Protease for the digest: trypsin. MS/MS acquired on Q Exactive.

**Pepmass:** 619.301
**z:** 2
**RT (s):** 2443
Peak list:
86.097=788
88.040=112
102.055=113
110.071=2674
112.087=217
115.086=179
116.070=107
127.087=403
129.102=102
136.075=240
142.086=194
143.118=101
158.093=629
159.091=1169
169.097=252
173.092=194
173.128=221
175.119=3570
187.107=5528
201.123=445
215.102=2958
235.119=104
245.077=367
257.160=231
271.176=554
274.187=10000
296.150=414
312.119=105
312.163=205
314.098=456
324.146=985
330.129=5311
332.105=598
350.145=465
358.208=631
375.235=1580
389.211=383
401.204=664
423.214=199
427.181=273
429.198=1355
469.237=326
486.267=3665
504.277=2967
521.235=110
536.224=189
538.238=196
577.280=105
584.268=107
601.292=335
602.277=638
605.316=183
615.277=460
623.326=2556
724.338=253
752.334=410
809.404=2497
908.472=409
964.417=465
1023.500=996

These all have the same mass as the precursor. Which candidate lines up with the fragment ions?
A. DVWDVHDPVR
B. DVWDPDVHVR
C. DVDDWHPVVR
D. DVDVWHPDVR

Answer: D
Match counts for b and y ions: 10 for A, 5 for B, 7 for C and 15 for D.

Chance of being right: 0.99
Peaks accounted for:
a1: 88.040
imm H: 110.071
imm R-NH3: 112.087
y1-NH3: 158.093
imm W: 159.091
y1: 175.119
a2: 187.107
b2: 215.102
internal-HP: 235.119
y2-NH3: 257.160
y2: 274.187
internal-WH-CO: 296.150
b3-H2O: 312.119
y5++: 312.163
internal-WH: 324.146
b3: 330.129
internal-HPD: 350.145
y3: 389.211
a4: 401.204
internal-VWH: 423.214
b4: 429.198
y4-NH3: 469.237
y4: 486.267
internal-WHPD: 536.224
internal-DVWH: 538.238
y5-H2O: 605.316
b5: 615.277
y5: 623.326
a6: 724.338
b6: 752.334
y6: 809.404
y7: 908.472
b8: 964.417
y8: 1023.500